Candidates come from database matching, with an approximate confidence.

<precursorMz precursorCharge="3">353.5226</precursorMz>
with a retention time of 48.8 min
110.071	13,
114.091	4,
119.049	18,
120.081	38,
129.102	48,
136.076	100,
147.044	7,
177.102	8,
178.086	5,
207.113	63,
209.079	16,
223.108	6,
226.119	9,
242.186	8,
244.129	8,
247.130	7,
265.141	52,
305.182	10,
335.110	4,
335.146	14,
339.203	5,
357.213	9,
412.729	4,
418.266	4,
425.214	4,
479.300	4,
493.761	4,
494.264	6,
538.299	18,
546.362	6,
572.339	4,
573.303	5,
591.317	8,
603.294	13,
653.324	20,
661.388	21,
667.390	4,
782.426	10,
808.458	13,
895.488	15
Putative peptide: YSFDKLKSA, probability 99%
Mass error: +1.5 ppm | Matched intensity: 36% | Bonds covered: 6 of 8 | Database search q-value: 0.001 | Taxon: Homo sapiens | Residues the ladder does not order: K7-A9
Marked peaks: Y immonium 136.076 | F immonium 120.081 | y6+ 661.388 | y8+ 895.488 | y7+ 808.458 | y3+ 305.182 | internal DKL 357.213 | y5+ 546.362 | a2+ 223.108 | y4+ 418.266

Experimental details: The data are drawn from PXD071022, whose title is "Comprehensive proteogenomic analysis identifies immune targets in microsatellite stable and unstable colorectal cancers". Sampled organism(s): Homo sapiens. Frozen tumour tissue was homogenised and lysed in CHAPS. MHC I complexes were immunoprecipitated with W6/32, eluted with acid and peptides desalted on C18 stage tips. Runs used a nanoLC Aurora 25 cm C18 column with a 106 min gradient on an Orbitrap Ascend in DDA mode. Recorded for this sample: material: primary tumor tissue (colon); clinical group: colorectal adenocarcinoma; extract: HLA class I peptides (W6/32 immunoprecipitation). Protease: none. The instrument used was Orbitrap Ascend.